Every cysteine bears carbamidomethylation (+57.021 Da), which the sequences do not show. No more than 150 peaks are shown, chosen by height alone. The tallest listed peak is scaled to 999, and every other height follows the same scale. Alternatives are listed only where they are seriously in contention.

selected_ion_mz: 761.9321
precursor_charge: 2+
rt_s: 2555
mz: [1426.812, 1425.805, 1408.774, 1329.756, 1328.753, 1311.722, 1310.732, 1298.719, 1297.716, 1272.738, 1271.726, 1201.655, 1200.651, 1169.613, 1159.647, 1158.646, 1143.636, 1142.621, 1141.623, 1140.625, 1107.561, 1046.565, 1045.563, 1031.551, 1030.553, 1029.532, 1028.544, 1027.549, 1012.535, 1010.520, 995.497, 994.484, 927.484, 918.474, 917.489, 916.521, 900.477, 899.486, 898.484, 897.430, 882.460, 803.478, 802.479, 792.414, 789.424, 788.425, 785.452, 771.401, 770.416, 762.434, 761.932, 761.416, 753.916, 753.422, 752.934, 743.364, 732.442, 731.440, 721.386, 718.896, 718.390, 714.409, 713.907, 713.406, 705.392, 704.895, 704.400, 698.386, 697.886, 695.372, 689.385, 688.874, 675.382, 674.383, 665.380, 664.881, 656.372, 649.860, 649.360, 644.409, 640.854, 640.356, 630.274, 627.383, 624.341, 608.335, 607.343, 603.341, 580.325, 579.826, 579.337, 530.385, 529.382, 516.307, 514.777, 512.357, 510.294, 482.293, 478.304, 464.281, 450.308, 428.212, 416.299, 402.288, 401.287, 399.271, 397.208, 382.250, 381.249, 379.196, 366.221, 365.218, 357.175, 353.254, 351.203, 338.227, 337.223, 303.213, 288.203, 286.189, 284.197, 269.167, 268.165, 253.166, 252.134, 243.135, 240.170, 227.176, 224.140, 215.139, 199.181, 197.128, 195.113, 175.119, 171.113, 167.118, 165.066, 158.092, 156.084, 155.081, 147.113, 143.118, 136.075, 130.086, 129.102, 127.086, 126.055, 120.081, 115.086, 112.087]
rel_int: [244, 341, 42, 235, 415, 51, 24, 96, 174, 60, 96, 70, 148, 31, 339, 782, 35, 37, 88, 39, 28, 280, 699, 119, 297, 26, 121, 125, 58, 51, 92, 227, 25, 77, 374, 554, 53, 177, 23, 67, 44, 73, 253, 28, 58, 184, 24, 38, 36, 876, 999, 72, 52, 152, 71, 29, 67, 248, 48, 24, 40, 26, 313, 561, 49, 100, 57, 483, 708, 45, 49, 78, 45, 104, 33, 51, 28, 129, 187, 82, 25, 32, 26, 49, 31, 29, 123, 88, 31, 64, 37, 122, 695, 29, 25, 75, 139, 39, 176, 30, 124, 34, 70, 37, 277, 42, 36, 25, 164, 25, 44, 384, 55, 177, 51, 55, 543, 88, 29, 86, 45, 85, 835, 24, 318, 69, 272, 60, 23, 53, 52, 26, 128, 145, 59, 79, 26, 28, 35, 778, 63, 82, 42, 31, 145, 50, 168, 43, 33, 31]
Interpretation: PPGILENASDLLRK
Assignment confidence: firm
Mods: none; Elemental formula: C67H115N19O21; Monoisotopic mass: 1521.8515 Da; Error: -1.2 ppm; Matched intensity: 72%
Fragment assignments: 147.113 is y1 +K, 303.213 is y2 +R, 416.299 is y3 +L, 529.382 is y4 +L, 644.409 is y5 +D, 731.440 is y6 +S, 802.479 is y7 +A, 916.521 is y8 +N, 1045.563 is y9 +E, 1158.646 is y10 +L, 579.826 is y10++, 1271.726 is y11 +I, 1328.753 is y12 +G, 664.881 is y12++, 1425.805 is y13 +P, 713.406 is y13++, 195.113 is b2 +PP, 252.134 is b3 +G, 365.218 is b4 +I, 478.304 is b5 +L, 607.343 is b6 +E, 721.386 is b7 +N, 994.484 is b10 +ASD, 1107.561 is b11 +L, 688.874 is b13++ +LR, 129.102 is y1-H2O, 130.086 is y1-NH3, 286.189 is y2-NH3, 399.271 is y3-NH3, 512.357 is y4-NH3, 627.383 is y5-NH3, 785.452 is y7-NH3, 899.486 is y8-NH3, 1027.549 is y9-H2O, 514.777 is y9-NH3++, 1141.623 is y10-NH3, 1310.732 is y12-H2O, 1311.722 is y12-NH3, 656.372 is y12-NH3++, 1408.774 is y13-NH3, 704.400 is y13-H2O++, 704.895 is y13-NH3++, 167.118 is a2, 224.140 is a3, 337.223 is a4, 450.308 is a5, 752.934 is precursor-H2O++, 753.422 is precursor-NH3++, 761.932 is precursor++, 127.086 is internal PG-CO, 143.118 is internal GI-CO, 155.081 is internal PG, 171.113 is internal GI, 199.181 is internal IL-CO, 215.139 is internal LE-CO, 227.176 is internal IL, 243.135 is internal LE, 268.165 is internal PGI, 284.197 is internal GIL, 357.175 is internal LEN, 381.249 is internal PGIL, 428.212 is internal LENA, 510.294 is internal PGILE, 112.087 is immonium R-NH3, 156.084 is internal PG isotope, 269.167 is internal PGI isotope, 338.227 is a4 isotope, 366.221 is b4 isotope, 382.250 is internal PGIL isotope, 530.385 is y4 isotope, 580.325 is y10++ isotope, 665.380 is y12++ isotope, 705.392 is y13-NH3++ isotope, 713.907 is y13++ isotope, 714.409 is y13++ 2nd isotope, 732.442 is y6 isotope, 762.434 is precursor++ isotope, 803.478 is y7 isotope, 1028.544 is y9-H2O isotope, 1046.565 is y9 isotope, 1142.621 is y10-NH3 isotope, 1159.647 is y10 isotope, 1272.738 is y11 isotope, 1329.756 is y12 isotope, 1426.812 is y13 isotope

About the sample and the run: The peptide ions were fragmented by HCD. Origin: chemical peptide synthesis.